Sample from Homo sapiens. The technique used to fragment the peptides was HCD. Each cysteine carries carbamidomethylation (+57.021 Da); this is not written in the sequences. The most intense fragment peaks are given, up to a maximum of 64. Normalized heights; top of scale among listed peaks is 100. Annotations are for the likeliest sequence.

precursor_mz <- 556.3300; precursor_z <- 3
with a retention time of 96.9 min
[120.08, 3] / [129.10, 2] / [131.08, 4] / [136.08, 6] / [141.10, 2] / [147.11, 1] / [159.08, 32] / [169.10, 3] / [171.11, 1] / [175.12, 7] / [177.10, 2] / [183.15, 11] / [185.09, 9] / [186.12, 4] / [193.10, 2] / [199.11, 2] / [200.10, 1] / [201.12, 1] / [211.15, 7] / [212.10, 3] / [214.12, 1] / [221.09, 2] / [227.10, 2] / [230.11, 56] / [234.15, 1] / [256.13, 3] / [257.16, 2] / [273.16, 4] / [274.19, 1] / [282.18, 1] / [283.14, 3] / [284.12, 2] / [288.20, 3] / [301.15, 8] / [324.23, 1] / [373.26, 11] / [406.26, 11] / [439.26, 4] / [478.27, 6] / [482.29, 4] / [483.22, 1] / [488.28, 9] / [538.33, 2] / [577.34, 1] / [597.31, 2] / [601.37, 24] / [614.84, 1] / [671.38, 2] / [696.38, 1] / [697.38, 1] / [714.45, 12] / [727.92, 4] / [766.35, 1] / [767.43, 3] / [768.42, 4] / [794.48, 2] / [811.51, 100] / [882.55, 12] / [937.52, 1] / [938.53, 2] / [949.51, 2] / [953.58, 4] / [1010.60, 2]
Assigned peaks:
175.12,y1
274.19,y2
373.26,y3
488.28,y4
601.37,y5
714.45,y6
811.51,y7
406.26,y7++
882.55,y8
953.58,y9
1010.60,y10
257.16,y2-NH3
794.48,y7-NH3
696.38,b7-H2O
131.08,int TG-CO
141.10,int AP-CO
159.08,int TG
169.10,int AP
183.15,int PI-CO
200.10,int GAA
211.15,int PI
212.10,int TGA-H2O
230.11,int TGA
282.18,int API
301.15,int TGAA
324.23,int PII
439.26,int PIID
538.33,int PIIDV
What it could be:
  (carb)-AAKNKTGAAPIIDVVR: 99%
Elemental formula: C72H127N23O22
Calculated mass: 1665.9526 Da
Mass error: +9.3 ppm
Explained intensity: 79%
Bond coverage: 10 of 15
Protein's organism: Homo sapiens
Order not fixed by the main ion series: A1-T6